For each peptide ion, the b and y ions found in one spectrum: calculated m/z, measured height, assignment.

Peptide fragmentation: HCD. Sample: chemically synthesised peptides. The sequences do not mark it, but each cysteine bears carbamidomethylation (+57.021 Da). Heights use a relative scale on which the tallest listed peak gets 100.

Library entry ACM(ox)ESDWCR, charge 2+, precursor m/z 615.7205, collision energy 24
mz=175.119, int=11, assignment=y1
mz=232.075, int=59, assignment=b2
mz=335.150, int=18, assignment=y2
mz=379.110, int=15, assignment=b3
mz=500.187, int=31, assignment=y7(2+)
mz=508.153, int=15, assignment=b4
mz=521.229, int=21, assignment=y3
mz=580.202, int=67, assignment=y8(2+)
mz=595.185, int=4, assignment=b5
mz=636.256, int=19, assignment=y4
mz=710.212, int=6, assignment=b6
mz=723.288, int=45, assignment=y5
mz=852.331, int=56, assignment=y6
mz=896.291, int=3, assignment=b7
mz=999.366, int=100, assignment=y7
mz=1056.322, int=4, assignment=b8

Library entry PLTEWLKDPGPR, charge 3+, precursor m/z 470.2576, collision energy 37
mz=175.119, int=2, assignment=y1
mz=211.144, int=5, assignment=b2
mz=213.627, int=3, assignment=y4(2+)
mz=271.140, int=1, assignment=y5(2+)
mz=272.172, int=4, assignment=y2
mz=312.192, int=2, assignment=b3
mz=329.193, int=3, assignment=y3
mz=335.188, int=1, assignment=y6(2+)
mz=391.730, int=1, assignment=y7(2+)
mz=426.246, int=100, assignment=y4
mz=441.234, int=5, assignment=b4
mz=484.769, int=1, assignment=y8(2+)
mz=492.263, int=1, assignment=b8(2+)
mz=540.790, int=1, assignment=b9(2+)
mz=541.273, int=3, assignment=y5
mz=549.291, int=1, assignment=y9(2+)
mz=599.814, int=1, assignment=y10(2+)
mz=627.314, int=1, assignment=b5
mz=656.356, int=1, assignment=y11(2+)
mz=669.368, int=4, assignment=y6
mz=740.398, int=1, assignment=b6
mz=782.452, int=4, assignment=y7
mz=968.531, int=2, assignment=y8
mz=1097.574, int=1, assignment=y9
mz=1198.621, int=1, assignment=y10

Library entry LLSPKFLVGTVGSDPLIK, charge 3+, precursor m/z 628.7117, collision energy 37
mz=147.113, int=29, assignment=y1
mz=227.175, int=41, assignment=b2
mz=260.197, int=34, assignment=y2
mz=314.207, int=13, assignment=b3
mz=470.334, int=100, assignment=y4
mz=585.361, int=13, assignment=y5
mz=672.393, int=22, assignment=y6
mz=673.390, int=9, assignment=y13(2+)
mz=686.424, int=12, assignment=b6
mz=729.414, int=90, assignment=y7
mz=799.508, int=12, assignment=b7
mz=828.483, int=24, assignment=y8
mz=829.480, int=11, assignment=y16(2+)
mz=929.530, int=6, assignment=y9
mz=955.598, int=7, assignment=b9
mz=986.552, int=14, assignment=y10

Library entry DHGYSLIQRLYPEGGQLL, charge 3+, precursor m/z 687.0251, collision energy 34
mz=132.102, int=49, assignment=y1
mz=245.186, int=53, assignment=y2
mz=253.093, int=100, assignment=b2
mz=310.115, int=35, assignment=b3
mz=473.178, int=16, assignment=b4
mz=535.773, int=30, assignment=b9(2+)
mz=560.210, int=11, assignment=b5
mz=592.315, int=65, assignment=b10(2+)
mz=616.330, int=6, assignment=y6
mz=637.349, int=6, assignment=y11(2+)
mz=673.294, int=14, assignment=b6
mz=673.846, int=70, assignment=b11(2+)
mz=713.383, int=11, assignment=y7
mz=786.378, int=15, assignment=b7
mz=786.894, int=22, assignment=b13(2+)
mz=815.405, int=8, assignment=b14(2+)
mz=843.915, int=17, assignment=b15(2+)
mz=907.945, int=23, assignment=b16(2+)
mz=1183.622, int=8, assignment=b10
mz=1346.685, int=26, assignment=b11

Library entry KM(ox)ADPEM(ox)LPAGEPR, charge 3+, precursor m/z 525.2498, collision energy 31
mz=175.119, int=3, assignment=y1
mz=272.172, int=18, assignment=y2
mz=276.138, int=1, assignment=b2
mz=280.131, int=2, assignment=b5(2+)
mz=313.666, int=38, assignment=y6(2+)
mz=344.652, int=3, assignment=b6(2+)
mz=347.175, int=2, assignment=b3
mz=370.208, int=2, assignment=y7(2+)
mz=401.214, int=1, assignment=y3
mz=418.170, int=16, assignment=b7(2+)
mz=458.236, int=11, assignment=y4
mz=462.202, int=19, assignment=b4
mz=474.712, int=2, assignment=b8(2+)
mz=523.238, int=1, assignment=b9(2+)
mz=529.273, int=15, assignment=y5
mz=556.774, int=1, assignment=y10(2+)
mz=559.254, int=4, assignment=b5
mz=626.326, int=100, assignment=y6
mz=651.789, int=1, assignment=b12(2+)
mz=688.297, int=20, assignment=b6
mz=739.410, int=8, assignment=y7
mz=835.332, int=20, assignment=b7
mz=886.445, int=2, assignment=y8
mz=948.417, int=5, assignment=b8

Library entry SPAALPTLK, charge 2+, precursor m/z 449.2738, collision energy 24
mz=147.113, int=4, assignment=y1
mz=185.092, int=31, assignment=b2
mz=256.129, int=19, assignment=b3
mz=260.197, int=2, assignment=y2
mz=286.194, int=1, assignment=y5(2+)
mz=327.166, int=14, assignment=b4
mz=357.231, int=3, assignment=y7(2+)
mz=361.245, int=1, assignment=y3
mz=405.758, int=100, assignment=y8(2+)
mz=458.297, int=28, assignment=y4
mz=571.381, int=24, assignment=y5
mz=638.351, int=1, assignment=b7
mz=642.419, int=43, assignment=y6
mz=713.456, int=79, assignment=y7
mz=751.435, int=1, assignment=b8
mz=810.508, int=3, assignment=y8

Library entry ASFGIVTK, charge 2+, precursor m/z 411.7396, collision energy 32
mz=147.113, int=19, assignment=y1
mz=159.076, int=32, assignment=b2
mz=248.160, int=66, assignment=y2
mz=332.705, int=10, assignment=y6(2+)
mz=347.229, int=40, assignment=y3
mz=460.313, int=14, assignment=y4
mz=517.334, int=100, assignment=y5
mz=664.403, int=58, assignment=y6
mz=751.435, int=26, assignment=y7

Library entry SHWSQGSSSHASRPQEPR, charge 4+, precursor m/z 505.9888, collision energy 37
mz=175.119, int=18, assignment=y1
mz=225.098, int=100, assignment=b2
mz=272.172, int=81, assignment=y2
mz=359.856, int=16, assignment=y9(3+)
mz=411.178, int=20, assignment=b3
mz=470.752, int=35, assignment=y8(2+)
mz=539.281, int=20, assignment=y9(2+)
mz=582.797, int=17, assignment=y10(2+)
mz=669.829, int=12, assignment=y12(2+)
mz=683.290, int=7, assignment=b6
mz=698.340, int=58, assignment=y13(2+)
mz=762.369, int=18, assignment=y14(2+)
mz=805.885, int=29, assignment=y15(2+)

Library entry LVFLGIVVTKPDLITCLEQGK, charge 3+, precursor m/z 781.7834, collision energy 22
mz=204.134, int=3, assignment=y2
mz=213.160, int=34, assignment=b2
mz=332.193, int=2, assignment=y3
mz=360.228, int=33, assignment=b3
mz=418.203, int=6, assignment=y7(2+)
mz=461.235, int=5, assignment=y4
mz=473.312, int=20, assignment=b4
mz=474.745, int=2, assignment=y8(2+)
mz=530.334, int=17, assignment=b5
mz=574.320, int=2, assignment=y5
mz=637.326, int=17, assignment=y11(2+)
mz=643.418, int=20, assignment=b6
mz=698.434, int=4, assignment=b13(2+)
mz=701.374, int=19, assignment=y12(2+)
mz=734.350, int=7, assignment=y6
mz=742.486, int=14, assignment=b7
mz=751.898, int=19, assignment=y13(2+)
mz=754.976, int=5, assignment=b14(2+)
mz=801.432, int=36, assignment=y14(2+)
mz=805.500, int=3, assignment=b15(2+)
mz=835.398, int=17, assignment=y7
mz=841.555, int=7, assignment=b8
mz=850.966, int=66, assignment=y15(2+)
mz=907.508, int=25, assignment=y16(2+)
mz=936.019, int=100, assignment=y17(2+)
mz=942.602, int=5, assignment=b9
mz=948.482, int=3, assignment=y8
mz=992.561, int=24, assignment=y18(2+)
mz=1066.095, int=65, assignment=y19(2+)
mz=1070.697, int=2, assignment=b10
mz=1115.629, int=3, assignment=y20(2+)
mz=1273.646, int=9, assignment=y11

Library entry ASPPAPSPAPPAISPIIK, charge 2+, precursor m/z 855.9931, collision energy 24
mz=147.113, int=1, assignment=y1
mz=256.129, int=1, assignment=b3
mz=260.197, int=1, assignment=y2
mz=353.182, int=2, assignment=b4
mz=424.219, int=5, assignment=b5
mz=468.300, int=1, assignment=y9(2+)
mz=470.334, int=1, assignment=y4
mz=521.272, int=1, assignment=b6
mz=552.345, int=1, assignment=y11(2+)
mz=557.366, int=1, assignment=y5
mz=595.861, int=1, assignment=y12(2+)
mz=608.304, int=1, assignment=b7
mz=644.387, int=3, assignment=y13(2+)
mz=670.450, int=1, assignment=y6
mz=679.906, int=1, assignment=y14(2+)
mz=728.432, int=1, assignment=y15(2+)
mz=776.958, int=100, assignment=y16(2+)
mz=820.475, int=1, assignment=y17(2+)
mz=935.592, int=3, assignment=y9
mz=1006.630, int=1, assignment=y10
mz=1103.682, int=2, assignment=y11
mz=1154.620, int=1, assignment=b13
mz=1190.714, int=1, assignment=y12
mz=1241.652, int=1, assignment=b14
mz=1287.767, int=8, assignment=y13
mz=1358.804, int=1, assignment=y14
mz=1455.857, int=2, assignment=y15
mz=1564.873, int=1, assignment=b17